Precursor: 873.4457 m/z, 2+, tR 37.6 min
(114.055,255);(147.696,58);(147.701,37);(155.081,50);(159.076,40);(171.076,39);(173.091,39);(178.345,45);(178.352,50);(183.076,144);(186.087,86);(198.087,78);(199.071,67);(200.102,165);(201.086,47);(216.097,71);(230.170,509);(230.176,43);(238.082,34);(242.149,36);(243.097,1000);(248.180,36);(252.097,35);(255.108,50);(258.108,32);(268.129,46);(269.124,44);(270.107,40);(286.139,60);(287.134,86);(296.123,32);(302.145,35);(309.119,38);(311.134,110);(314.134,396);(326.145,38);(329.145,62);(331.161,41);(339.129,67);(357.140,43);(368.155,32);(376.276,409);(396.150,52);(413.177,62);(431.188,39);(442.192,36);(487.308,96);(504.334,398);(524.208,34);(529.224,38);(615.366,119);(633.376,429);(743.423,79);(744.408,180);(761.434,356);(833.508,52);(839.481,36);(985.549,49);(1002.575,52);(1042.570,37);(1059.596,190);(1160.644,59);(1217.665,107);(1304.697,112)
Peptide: [Acetyl]-AEAQSGTGQLQEQK[TMT6plex] - high
Modifications: acetylation on the N-terminus and a TMT 6/10/11-plex tag on K14
Calculated mass: 1744.8794 Da
Precursor mass error: -1.5 ppm
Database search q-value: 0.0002
Peak labels:
- b2, 243.097
- cleaved tag, 230.170
- y3, 633.376
- y1, 376.276
- y2, 504.334
- b3, 314.134
- y4, 761.434
- b1, 114.055
- y7, 1059.596
- y4-NH3, 744.408
- AQ internal, 200.102
- EA-H2O internal, 183.076
- y3-H2O, 615.366
- y10, 1304.697
- EAQ-H2O internal, 311.134
- y9, 1217.665
- y2-NH3, 487.308
- GQ internal, 186.087
- AQS internal, 287.134
- y4-H2O, 743.423
- QS-H2O internal, 198.087
- QS internal, 216.097
- EAQ internal, 329.145
- a3, 286.139
- y8, 1160.644
- y6, 1002.575
- y6-NH3, 985.549
- EA internal, 201.086
- AQS-H2O internal, 269.124
- GT internal, 159.076
- EA-CO internal, 173.091
- b5, 529.224
- y7-NH3, 1042.570
- QL internal, 242.149
- b4, 442.192
- QE internal, 258.108
- b3-H2O, 296.123

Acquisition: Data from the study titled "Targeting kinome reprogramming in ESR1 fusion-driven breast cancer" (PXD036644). Species in the dataset: Homo sapiens and Mus musculus. Recorded for this sample: material: patient-derived xenograft tumor; clinical group: ER-positive breast cancer; fraction: 04. Cleavage enzyme: trypsin. MS2 spectra: HCD, acquired on LTQ Orbitrap.